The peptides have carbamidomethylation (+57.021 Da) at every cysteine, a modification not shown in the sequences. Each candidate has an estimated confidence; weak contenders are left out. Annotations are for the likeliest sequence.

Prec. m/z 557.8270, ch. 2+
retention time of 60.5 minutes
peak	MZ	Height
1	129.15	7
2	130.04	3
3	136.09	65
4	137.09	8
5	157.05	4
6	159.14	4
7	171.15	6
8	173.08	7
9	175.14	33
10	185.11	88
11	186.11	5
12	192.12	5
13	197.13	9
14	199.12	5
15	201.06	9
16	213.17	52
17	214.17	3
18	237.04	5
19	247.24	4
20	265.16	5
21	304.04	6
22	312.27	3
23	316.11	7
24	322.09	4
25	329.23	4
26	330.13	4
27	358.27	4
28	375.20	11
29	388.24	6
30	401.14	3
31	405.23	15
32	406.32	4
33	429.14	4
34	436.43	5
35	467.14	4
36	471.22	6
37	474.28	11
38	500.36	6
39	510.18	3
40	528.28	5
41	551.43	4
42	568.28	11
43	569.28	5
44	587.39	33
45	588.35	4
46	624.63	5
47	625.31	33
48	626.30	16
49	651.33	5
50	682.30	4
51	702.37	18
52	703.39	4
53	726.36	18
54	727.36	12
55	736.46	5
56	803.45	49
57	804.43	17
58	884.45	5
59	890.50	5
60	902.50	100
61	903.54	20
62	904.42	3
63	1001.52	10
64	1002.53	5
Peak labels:
m/z 902.50: y8
m/z 185.11: a2
m/z 213.17: b2
m/z 803.45: y7
m/z 587.39: y5
m/z 175.14: y1
m/z 903.54: y8 isotope
m/z 702.37: y6
m/z 804.43: y7 isotope
m/z 474.28: y4
m/z 375.20: y3
m/z 1001.52: y9
m/z 500.36: a5
m/z 304.04: y2
m/z 1002.53: y9 isotope
m/z 528.28: b5
m/z 884.45: y8-H2O
m/z 703.39: y6 isotope
m/z 157.05: y1-H2O
m/z 588.35: y5 isotope
m/z 358.27: y3-NH3
m/z 312.27: b3
Call: IVVTDLVAER - 0.99
Modifications: none | Chemical formula: C49H87N13O16 | Theoretical neutral mass: 1113.6394 Da | Precursor error: +0.1 ppm | Intensity explained: 59% | Bond coverage: 9 of 9 | Neutral mass: 1113.639 Da | Residues the ladder does not order: none

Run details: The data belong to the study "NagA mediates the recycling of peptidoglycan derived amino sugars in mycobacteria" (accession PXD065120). Species sampled: Mycolicibacterium smegmatis. Experimental condition: material: whole cells; medium: Middlebrook 7H9; time: mid-exponential phase (OD600 0.8); genotype: nagA deletion mutant. The proteins underwent trypsin digestion. For these measurements the instrument was Orbitrap Fusion. Fragment tolerance: 0.5 m/z.